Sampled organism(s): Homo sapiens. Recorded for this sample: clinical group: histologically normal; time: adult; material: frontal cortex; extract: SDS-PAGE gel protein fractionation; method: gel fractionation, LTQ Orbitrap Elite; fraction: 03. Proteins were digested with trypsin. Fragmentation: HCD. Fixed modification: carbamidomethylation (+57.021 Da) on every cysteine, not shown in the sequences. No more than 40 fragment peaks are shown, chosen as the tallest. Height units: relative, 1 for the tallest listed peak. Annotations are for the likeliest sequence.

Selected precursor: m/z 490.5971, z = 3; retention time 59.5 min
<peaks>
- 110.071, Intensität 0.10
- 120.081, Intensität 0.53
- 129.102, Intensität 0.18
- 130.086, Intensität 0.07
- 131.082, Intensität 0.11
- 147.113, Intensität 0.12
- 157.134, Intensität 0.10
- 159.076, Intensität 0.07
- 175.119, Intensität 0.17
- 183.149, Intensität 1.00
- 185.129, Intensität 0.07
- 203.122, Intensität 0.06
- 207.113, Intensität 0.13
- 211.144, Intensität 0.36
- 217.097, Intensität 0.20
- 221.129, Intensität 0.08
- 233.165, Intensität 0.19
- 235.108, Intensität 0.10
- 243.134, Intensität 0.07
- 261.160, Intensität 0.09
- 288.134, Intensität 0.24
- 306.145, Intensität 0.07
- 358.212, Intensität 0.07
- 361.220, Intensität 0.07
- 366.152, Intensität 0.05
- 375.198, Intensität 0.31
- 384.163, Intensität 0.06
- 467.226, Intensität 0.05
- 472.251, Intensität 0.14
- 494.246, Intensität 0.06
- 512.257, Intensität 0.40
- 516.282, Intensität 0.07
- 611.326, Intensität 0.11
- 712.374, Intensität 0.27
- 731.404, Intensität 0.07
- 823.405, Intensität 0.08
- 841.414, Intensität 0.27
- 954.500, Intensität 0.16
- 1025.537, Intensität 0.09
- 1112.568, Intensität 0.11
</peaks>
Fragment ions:
  147.11 y1
  131.08 y2 2+
  375.20 y4
  512.26 y5
  611.33 y6
  712.37 y7
  841.41 y8
  954.50 y9
  1025.54 y10
  1112.57 y11
  211.14 b2
  358.21 b3
  516.28 b5
  129.10 y1-H2O
  130.09 y1-NH3
  823.41 y8-H2O
  183.15 a2
  157.13 AL-CO internal
  159.08 SA internal
  185.13 AL internal
  207.11 FS-CO internal
  217.10 FS-H2O internal
  233.17 LF-CO internal
  235.11 FS internal
  243.13 LE internal
  261.16 LF internal
  288.13 FSA-H2O internal
  306.15 FSA internal
  366.15 HGGN internal
  467.23 ETVH internal
  110.07 imm. H
  120.08 imm. F
Putative IDs: {"PLFSALETVHGGNK": 0.99}
PTMs: none; Explained intensity: 89%; Taxon: Homo sapiens; Order not shown by the fragments: P1-L2